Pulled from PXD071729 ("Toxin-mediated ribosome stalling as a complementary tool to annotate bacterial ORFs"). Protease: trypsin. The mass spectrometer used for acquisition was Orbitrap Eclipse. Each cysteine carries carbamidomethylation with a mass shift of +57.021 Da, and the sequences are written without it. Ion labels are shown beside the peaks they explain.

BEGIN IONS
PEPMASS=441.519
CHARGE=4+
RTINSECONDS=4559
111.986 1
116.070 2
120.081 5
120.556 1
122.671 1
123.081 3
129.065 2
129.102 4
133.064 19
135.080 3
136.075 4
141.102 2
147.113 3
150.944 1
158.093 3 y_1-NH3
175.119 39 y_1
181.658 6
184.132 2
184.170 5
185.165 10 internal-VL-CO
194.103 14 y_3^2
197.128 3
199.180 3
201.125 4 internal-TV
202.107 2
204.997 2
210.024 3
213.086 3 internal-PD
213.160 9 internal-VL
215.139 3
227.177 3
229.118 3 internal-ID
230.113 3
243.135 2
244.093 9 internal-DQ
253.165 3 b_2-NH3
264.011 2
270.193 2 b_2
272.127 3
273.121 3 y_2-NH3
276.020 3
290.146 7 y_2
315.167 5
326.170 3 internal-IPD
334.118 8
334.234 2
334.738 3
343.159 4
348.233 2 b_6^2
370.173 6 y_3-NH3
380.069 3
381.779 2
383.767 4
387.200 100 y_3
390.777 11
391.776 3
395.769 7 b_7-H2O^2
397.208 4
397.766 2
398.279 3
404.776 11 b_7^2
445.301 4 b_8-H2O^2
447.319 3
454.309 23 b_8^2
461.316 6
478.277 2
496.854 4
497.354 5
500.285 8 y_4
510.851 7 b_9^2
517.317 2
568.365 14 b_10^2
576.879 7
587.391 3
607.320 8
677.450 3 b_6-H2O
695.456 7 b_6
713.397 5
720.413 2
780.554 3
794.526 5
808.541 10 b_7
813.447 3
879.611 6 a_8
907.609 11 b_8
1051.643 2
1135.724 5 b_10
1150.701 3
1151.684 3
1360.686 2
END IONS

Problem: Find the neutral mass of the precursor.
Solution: The expression (m/z − 1.00728) × 4 evaluates to 1762.047 Da.

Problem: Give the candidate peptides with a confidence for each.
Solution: LRKPTVLVIDQIPDR
Match probability: 99%
Runners-up: none